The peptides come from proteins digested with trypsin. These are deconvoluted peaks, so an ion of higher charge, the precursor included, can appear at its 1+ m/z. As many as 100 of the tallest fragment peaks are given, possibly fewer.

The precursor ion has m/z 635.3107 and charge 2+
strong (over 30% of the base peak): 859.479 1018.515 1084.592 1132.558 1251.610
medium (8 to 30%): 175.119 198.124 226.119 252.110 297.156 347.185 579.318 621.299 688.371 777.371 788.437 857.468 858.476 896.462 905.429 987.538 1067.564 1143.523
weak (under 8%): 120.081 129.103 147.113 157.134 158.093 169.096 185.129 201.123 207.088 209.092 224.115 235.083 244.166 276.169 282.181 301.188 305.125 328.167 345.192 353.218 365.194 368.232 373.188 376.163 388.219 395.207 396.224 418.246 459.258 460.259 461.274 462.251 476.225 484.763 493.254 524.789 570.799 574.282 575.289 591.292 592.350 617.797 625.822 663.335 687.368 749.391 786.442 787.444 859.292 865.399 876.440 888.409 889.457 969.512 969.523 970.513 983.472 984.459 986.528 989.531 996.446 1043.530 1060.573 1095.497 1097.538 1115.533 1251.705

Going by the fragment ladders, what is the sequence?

Neutral mass 1268.607 Da (precursor m/z 635.3107, 2+).

The y series goes from the C-terminus, and its starting value is water plus a proton (19.018):
y1 175.119: +156.101 = R
y? 462.251: +287.132 = a gap that may be M + R, or T + W (this step gives no order)
y? 591.292: +129.041 = E
y? 777.371: +186.079 = W
y? 905.429: +128.058 = Q
y? 1018.515: +113.086 = L/I
y? 1132.558: +114.043 = N
What remains between the final y ion and the whole peptide (MH+)? 137.06 = H

Reading the b ions from the N-terminus, with a proton (1.007) as the start:
b2 252.110: +251.103 = a gap that may be H + N (this step gives no order)
b3 365.194: +113.084 = L/I
b4 493.254: +128.060 = Q
b? 865.399: +372.145 = perhaps W + W
b? 996.446: +131.047 = M
b? 1095.497: +99.051 = V
MH+ - H2O - last b ion: 156.11 = R

Given the precursor mass, the b ion at 865.399 and the y ion at 462.251 break bonds that are 57.03 apart: G

Peptide: HNLQWEGMVR | calculated mass: 1268.608 Da. The mass differences alone cannot distinguish L from I.

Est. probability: 99%
Explained peaks:
1132.558	y(9)
1018.515	y(8)
905.429	y(7)
252.110	b(2)
777.371	y(6)
175.119	y(1)
347.185	b(3)-H2O
462.251	y(4)
591.292	y(5)
365.194	b(3)
235.083	b(2)-NH3
1115.533	y(9)-NH3
888.409	y(7)-NH3
493.254	b(4)
224.115	a(2)
158.093	y(1)-NH3
996.446	b(8)
1095.497	b(9)
865.399	b(7)
476.225	b(4)-NH3